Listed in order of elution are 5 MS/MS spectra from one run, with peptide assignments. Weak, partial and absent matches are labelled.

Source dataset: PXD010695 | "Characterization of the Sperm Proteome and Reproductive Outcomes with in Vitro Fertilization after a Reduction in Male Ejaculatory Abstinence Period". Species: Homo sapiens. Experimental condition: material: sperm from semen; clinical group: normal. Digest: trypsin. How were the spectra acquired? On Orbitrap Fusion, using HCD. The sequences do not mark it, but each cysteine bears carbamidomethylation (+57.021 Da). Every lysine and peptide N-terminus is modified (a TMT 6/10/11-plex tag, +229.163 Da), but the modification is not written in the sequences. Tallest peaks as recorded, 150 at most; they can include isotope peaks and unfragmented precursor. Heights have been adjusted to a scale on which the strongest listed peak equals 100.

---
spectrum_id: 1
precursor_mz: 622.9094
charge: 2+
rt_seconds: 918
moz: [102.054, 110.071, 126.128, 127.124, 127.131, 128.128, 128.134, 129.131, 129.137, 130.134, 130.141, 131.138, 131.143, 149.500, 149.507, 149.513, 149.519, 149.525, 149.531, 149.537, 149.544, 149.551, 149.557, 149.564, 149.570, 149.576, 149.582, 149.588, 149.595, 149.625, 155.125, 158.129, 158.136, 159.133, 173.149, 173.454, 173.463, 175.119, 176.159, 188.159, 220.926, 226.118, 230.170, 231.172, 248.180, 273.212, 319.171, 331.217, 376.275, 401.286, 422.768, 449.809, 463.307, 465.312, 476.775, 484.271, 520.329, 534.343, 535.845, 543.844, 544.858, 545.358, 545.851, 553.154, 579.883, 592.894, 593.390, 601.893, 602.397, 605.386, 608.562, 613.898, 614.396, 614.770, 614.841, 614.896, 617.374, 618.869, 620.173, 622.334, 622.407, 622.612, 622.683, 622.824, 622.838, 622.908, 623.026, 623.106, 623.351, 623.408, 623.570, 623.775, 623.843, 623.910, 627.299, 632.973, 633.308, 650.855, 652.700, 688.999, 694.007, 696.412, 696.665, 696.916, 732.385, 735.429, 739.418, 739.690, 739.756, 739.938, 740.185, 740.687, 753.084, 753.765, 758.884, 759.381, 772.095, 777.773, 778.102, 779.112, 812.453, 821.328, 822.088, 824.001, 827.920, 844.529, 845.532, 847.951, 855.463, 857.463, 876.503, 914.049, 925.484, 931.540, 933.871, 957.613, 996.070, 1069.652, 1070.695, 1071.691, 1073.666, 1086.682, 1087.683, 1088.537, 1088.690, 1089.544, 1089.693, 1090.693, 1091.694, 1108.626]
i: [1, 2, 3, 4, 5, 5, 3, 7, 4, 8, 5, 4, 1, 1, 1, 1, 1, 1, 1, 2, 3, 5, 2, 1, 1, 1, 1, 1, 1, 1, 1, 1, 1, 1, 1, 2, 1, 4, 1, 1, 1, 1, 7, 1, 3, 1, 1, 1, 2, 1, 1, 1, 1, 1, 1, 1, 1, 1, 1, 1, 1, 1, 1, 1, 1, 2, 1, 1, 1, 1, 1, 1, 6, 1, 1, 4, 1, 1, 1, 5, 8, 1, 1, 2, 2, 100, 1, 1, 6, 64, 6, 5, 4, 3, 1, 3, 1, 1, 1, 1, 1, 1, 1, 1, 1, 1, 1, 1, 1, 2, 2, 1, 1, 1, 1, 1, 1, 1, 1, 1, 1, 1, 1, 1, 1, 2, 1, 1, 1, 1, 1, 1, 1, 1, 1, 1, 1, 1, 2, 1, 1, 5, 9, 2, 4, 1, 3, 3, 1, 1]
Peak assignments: -
Leading candidate: no confident match

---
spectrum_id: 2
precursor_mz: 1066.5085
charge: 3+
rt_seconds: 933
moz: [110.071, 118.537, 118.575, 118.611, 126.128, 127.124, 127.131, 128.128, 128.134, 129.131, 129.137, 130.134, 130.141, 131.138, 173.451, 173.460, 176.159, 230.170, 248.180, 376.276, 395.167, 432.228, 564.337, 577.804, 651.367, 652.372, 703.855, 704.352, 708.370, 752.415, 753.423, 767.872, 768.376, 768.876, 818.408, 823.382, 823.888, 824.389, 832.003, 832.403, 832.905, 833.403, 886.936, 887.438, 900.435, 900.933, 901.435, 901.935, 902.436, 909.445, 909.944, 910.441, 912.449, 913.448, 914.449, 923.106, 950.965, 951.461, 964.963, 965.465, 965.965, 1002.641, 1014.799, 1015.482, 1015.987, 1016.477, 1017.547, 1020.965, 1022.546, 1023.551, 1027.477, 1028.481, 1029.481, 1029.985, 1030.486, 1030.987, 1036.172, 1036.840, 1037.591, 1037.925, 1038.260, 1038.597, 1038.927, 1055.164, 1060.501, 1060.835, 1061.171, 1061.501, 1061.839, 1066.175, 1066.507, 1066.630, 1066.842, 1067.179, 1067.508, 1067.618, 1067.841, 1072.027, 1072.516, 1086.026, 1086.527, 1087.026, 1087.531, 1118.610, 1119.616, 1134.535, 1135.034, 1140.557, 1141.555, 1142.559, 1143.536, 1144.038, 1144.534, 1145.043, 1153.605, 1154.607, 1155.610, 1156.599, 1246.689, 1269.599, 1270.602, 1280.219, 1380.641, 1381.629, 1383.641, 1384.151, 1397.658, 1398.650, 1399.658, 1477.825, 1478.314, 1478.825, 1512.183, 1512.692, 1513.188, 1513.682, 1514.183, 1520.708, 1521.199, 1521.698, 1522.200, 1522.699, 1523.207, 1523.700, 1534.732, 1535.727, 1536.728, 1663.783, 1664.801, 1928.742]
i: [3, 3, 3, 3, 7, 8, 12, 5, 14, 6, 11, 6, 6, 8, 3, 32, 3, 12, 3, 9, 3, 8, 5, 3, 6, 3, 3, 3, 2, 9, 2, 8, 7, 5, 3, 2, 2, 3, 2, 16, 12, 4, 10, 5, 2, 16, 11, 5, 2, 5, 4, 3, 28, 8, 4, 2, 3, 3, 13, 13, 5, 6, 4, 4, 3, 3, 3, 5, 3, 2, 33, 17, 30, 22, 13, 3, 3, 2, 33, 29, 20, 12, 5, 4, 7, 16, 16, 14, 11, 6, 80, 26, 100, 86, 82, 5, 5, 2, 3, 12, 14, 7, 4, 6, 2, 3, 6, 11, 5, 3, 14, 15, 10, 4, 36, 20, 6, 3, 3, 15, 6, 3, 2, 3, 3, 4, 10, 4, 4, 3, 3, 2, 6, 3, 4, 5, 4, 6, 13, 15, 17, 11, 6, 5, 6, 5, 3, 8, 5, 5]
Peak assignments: 376.276 y1 +K, 564.337 y3 +GM, 651.367 y4 +S, 752.415 y5 +T, 912.449 y6 +C, 1027.477 y7 +D, 1140.557 y8 +L, 1269.599 y9 +E, 1397.658 y10 +Q, 1383.641 y19++, 432.228 b2 +SD, 1118.610 b6, 703.855 b8++ +QC, 767.872 b9++ +Q, 1663.783 b10 +E, 832.403 b10++, 900.933 b11++ +H, 964.963 b12++ +Q, 1029.481 b13++ +E, 1086.026 b14++ +L, 1143.536 b15++ +D, 1380.641 y10-NH3, 1020.965 b13-NH3++, 1134.535 b15-H2O++, 1135.034 b15-NH3++, 1060.501 precursor-H2O+++, 1060.835 precursor-NH3+++, 1066.507 precursor+++, 395.167 QEH internal, 110.071 H immonium, 230.170 cleaved tag, 126.128 tag reporter, 127.124 tag reporter, 127.131 tag reporter, 128.128 tag reporter, 128.134 tag reporter, 129.131 tag reporter, 129.137 tag reporter, 130.134 tag reporter, 130.141 tag reporter, 131.138 tag reporter, 652.372 y4 13C, 704.352 b8++ 13C, 753.423 y5 13C, 768.376 b9++ 13C, 768.876 b9++ 13C2, 832.905 b10++ 13C, 833.403 b10++ 13C2, 901.435 b11++ 13C, 901.935 b11++ 13C2, 902.436 b11++ 13C3, 913.448 y6 13C, 914.449 y6 13C2, 965.465 b12++ 13C, 965.965 b12++ 13C2, 1028.481 y7 13C, 1029.985 b13++ 13C, 1030.486 b13++ 13C2, 1030.987 b13++ 13C3, 1061.171 precursor-NH3+++ 13C, 1061.501 precursor-NH3+++ 13C2, 1061.839 precursor-NH3+++ 13C3, 1066.842 precursor+++ 13C, 1067.179 precursor+++ 13C2, 1067.508 precursor+++ 13C3, 1086.527 b14++ 13C, 1087.026 b14++ 13C2, 1087.531 b14++ 13C3, 1119.616 b6 13C, 1141.555 y8 13C, 1142.559 y8 13C2, 1144.038 b15++ 13C, 1144.534 b15++ 13C2, 1145.043 b15++ 13C3, 1270.602 y9 13C, 1384.151 y19++ 13C, 1398.650 y10 13C, 1399.658 y10 13C2
Leading candidate: SDKAEEQCQEHQELDCTSGMK (0.99)
Chemical formula: C121[13C]12H216N33[15N]3O48S3
Calculated mass: 3196.5043 Da

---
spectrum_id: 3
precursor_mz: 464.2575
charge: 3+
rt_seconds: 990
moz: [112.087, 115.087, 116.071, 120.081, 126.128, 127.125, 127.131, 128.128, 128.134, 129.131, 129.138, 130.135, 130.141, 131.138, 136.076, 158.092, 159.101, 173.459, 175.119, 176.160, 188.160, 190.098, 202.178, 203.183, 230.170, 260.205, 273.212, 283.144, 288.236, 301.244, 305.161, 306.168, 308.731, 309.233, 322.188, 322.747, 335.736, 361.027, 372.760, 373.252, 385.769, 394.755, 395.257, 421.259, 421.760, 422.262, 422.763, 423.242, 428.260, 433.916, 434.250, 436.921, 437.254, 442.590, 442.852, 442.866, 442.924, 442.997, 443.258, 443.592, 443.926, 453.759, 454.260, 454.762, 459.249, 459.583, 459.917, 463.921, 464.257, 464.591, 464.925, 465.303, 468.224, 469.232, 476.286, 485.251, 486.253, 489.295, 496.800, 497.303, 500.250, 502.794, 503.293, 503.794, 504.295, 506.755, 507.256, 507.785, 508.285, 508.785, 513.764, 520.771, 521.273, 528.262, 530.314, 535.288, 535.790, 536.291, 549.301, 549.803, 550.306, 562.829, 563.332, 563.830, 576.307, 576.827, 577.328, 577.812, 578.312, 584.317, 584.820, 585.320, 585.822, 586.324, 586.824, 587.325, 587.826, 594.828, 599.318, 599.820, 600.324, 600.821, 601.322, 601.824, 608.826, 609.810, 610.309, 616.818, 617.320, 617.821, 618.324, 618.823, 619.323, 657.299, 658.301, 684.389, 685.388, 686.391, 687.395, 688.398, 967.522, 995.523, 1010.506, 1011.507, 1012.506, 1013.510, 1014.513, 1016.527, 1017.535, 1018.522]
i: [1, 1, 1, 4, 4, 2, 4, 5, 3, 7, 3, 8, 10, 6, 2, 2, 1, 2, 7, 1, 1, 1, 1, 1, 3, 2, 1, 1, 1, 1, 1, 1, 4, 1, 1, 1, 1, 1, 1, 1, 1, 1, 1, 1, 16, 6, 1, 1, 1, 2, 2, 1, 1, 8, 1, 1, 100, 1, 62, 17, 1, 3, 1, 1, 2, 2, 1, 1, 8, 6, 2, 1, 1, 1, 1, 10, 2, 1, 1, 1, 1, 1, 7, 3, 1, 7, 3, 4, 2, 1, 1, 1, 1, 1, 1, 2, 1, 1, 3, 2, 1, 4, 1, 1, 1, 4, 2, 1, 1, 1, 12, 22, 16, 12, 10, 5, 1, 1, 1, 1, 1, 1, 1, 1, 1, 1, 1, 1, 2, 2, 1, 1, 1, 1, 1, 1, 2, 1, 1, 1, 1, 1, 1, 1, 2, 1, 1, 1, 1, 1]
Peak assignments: 175.119 y1 +R, 322.188 y2 +F, 485.251 y3 +Y, 657.299 y5 +GD, 507.785 y6++ +K, 453.759 b4++, 535.288 b5++ +Y, 608.826 b6++ +F, 158.092 y1-NH3, 305.161 y2-NH3, 468.224 y3-NH3, 442.924 precursor-CH4SO+++, 464.257 precursor+++, 112.087 R-NH3 immonium, 120.081 F immonium, 136.076 Y immonium, 230.170 cleaved tag, 126.128 tag reporter, 127.125 tag reporter, 127.131 tag reporter, 128.128 tag reporter, 128.134 tag reporter, 129.131 tag reporter, 129.138 tag reporter, 130.135 tag reporter, 130.141 tag reporter, 131.138 tag reporter, 443.258 precursor-CH4SO+++ 13C, 443.592 precursor-CH4SO+++ 13C2, 443.926 precursor-CH4SO+++ 13C3, 454.260 b4++ 13C, 454.762 b4++ 13C2, 464.591 precursor+++ 13C, 464.925 precursor+++ 13C2, 486.253 y3 13C, 508.285 y6++ 13C, 508.785 y6++ 13C2, 535.790 b5++ 13C, 536.291 b5++ 13C2, 658.301 y5 13C
Leading candidate: M[+15.9949]KGDYFR (0.90)
Chemical formula: C57[13C]8H101N13[15N]2O16S
Calculated mass: 1389.7481 Da

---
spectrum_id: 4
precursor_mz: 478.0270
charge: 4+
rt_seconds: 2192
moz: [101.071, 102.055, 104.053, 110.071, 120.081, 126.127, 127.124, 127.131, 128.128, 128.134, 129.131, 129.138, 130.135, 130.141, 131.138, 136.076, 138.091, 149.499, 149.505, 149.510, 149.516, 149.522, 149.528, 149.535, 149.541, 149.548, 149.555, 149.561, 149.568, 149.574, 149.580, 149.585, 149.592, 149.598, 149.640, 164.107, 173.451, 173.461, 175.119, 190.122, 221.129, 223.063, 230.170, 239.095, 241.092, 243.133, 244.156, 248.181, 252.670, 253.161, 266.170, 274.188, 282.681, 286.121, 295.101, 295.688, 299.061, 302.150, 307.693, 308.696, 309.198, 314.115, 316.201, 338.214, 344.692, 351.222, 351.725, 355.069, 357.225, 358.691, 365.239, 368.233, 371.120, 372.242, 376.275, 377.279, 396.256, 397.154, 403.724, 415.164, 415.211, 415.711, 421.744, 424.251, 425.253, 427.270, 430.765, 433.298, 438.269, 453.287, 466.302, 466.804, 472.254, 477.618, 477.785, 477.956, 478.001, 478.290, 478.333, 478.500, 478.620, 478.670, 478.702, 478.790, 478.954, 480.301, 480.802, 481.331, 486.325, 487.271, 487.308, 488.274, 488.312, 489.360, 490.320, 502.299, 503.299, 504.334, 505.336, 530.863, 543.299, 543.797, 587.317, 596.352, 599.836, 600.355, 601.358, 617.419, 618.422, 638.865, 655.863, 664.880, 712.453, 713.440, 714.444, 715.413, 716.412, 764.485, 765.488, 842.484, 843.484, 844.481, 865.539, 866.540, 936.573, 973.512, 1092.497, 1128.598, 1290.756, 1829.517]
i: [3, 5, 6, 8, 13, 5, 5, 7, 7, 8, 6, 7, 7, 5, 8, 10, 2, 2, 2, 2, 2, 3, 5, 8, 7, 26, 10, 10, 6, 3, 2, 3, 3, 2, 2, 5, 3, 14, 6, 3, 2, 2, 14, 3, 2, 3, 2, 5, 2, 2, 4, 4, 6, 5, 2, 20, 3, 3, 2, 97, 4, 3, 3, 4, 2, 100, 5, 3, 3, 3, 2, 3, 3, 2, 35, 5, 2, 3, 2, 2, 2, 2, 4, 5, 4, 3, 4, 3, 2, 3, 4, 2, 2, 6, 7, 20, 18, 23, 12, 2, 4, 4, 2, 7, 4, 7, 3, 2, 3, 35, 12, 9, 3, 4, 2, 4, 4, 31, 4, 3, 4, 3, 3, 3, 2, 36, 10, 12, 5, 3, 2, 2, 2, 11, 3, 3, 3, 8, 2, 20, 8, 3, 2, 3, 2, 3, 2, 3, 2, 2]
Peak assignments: 376.275 y1 +K, 504.334 y2 +Q, 252.670 y2++, 617.419 y3 +L, 764.485 y4 +F, 865.539 y5 +T, 936.573 y6 +A, 372.242 b2 +AA, 487.271 b3 +D, 600.355 b4 +L, 713.440 b5 +L, 842.484 b6 +E, 486.325 y2-H2O, 487.308 y2-NH3, 244.156 y2-NH3++, 101.071 Q immonium, 102.055 E immonium, 104.053 M immonium, 120.081 F immonium, 230.170 cleaved tag, 126.127 tag reporter, 127.124 tag reporter, 127.131 tag reporter, 128.128 tag reporter, 128.134 tag reporter, 129.131 tag reporter, 129.138 tag reporter, 130.135 tag reporter, 130.141 tag reporter, 131.138 tag reporter, 377.279 y1 13C, 488.274 b3 13C, 488.312 y2-NH3 13C, 505.336 y2 13C, 601.358 b4 13C, 618.422 y3 13C, 714.444 b5 13C, 765.488 y4 13C, 843.484 b6 13C, 844.481 b6 13C2
Leading candidate: AADLLEMATFLQK (0.99)
Chemical formula: C81[13C]8H147N17[15N]2O24S
Calculated mass: 1908.0796 Da

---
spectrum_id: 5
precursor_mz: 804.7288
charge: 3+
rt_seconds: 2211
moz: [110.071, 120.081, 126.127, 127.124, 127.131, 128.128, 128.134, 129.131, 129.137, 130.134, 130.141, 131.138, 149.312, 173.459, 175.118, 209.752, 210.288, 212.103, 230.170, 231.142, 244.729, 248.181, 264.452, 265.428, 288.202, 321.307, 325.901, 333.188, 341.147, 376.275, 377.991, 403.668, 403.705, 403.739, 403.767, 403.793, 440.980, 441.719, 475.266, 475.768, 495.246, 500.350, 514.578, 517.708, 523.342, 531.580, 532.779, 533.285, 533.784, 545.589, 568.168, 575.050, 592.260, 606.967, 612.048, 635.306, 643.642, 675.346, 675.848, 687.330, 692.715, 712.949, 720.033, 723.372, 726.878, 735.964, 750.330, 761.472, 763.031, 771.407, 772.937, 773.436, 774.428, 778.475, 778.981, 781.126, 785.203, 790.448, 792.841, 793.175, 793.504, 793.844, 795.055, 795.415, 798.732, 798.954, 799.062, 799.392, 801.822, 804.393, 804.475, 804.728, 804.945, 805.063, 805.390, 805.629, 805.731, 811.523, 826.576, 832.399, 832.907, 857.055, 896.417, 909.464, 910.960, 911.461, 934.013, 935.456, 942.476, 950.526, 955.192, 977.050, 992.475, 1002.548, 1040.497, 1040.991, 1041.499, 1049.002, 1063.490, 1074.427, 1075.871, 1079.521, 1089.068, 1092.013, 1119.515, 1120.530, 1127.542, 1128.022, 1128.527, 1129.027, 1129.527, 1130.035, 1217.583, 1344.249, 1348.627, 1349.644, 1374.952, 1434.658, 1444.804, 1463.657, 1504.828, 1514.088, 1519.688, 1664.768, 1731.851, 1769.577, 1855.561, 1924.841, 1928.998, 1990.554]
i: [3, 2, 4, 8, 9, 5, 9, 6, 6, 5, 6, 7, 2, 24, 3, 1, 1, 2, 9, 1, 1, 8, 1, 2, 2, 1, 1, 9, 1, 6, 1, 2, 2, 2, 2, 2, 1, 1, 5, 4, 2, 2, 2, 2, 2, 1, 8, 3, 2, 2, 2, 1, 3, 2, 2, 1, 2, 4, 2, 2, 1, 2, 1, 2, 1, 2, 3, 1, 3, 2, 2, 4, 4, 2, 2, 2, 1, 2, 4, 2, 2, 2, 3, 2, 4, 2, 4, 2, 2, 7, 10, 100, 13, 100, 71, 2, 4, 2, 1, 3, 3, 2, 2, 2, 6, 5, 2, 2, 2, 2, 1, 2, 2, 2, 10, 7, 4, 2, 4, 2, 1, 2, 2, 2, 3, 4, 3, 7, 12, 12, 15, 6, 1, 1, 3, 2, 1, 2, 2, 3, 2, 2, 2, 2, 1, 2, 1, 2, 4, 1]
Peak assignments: 175.118 y1 +R, 333.188 y3 +AS, 475.266 y7++, 532.779 y8++ +D, 675.346 y11++ +LGD, 592.260 b3 +SCD, 750.330 b5 +AS, 1063.490 b8 +LAE, 1348.627 b11 +LGD, 1463.657 b12 +D, 910.960 b13++ +K, 1040.497 b16++ +SGD, 798.732 precursor-H2O+++, 804.728 precursor+++, 230.170 cleaved tag, 126.127 tag reporter, 127.124 tag reporter, 127.131 tag reporter, 128.128 tag reporter, 128.134 tag reporter, 129.131 tag reporter, 129.137 tag reporter, 130.134 tag reporter, 130.141 tag reporter, 131.138 tag reporter, 475.768 y7++ 13C, 533.285 y8++ 13C, 533.784 y8++ 13C2, 675.848 y11++ 13C, 799.062 precursor-H2O+++ 13C, 799.392 precursor-H2O+++ 13C2, 805.063 precursor+++ 13C, 805.390 precursor+++ 13C2, 805.731 precursor+++ 13C3, 911.461 b13++ 13C, 1040.991 b16++ 13C, 1041.499 b16++ 13C2
Leading candidate: SCDASLAELGDDKSGDASR (0.90)
Chemical formula: C91[13C]8H164N26[15N]2O39S
Calculated mass: 2411.1640 Da